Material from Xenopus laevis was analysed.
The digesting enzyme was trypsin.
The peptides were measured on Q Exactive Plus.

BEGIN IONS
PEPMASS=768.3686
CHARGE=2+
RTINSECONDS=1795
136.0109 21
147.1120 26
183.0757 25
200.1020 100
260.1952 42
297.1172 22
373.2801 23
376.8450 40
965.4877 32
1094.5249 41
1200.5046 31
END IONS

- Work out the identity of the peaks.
    147.1120 y1+ +K
  260.1952 y2+ +L
  373.2801 y3+ +I
  965.4877 y8+
  1094.5249 y9+ +E
  200.1020 b2+ +AQ
  183.0757 b2-NH3+
  297.1172 b3-NH3+

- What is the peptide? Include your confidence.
  AQNQENGEYEILK
How sure: 99%

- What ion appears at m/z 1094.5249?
  The m/z 1094.5249 peak is y9+, meaning the last 9 residues (ENGEYEILK), charge 1+.

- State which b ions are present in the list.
  b2.

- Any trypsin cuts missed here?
  No.

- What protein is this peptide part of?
  NudC domain-containing protein 1 (nudcd1, Q7T0S2), residues 210 to 222; the same sequence is also encoded elsewhere (other genes: 1).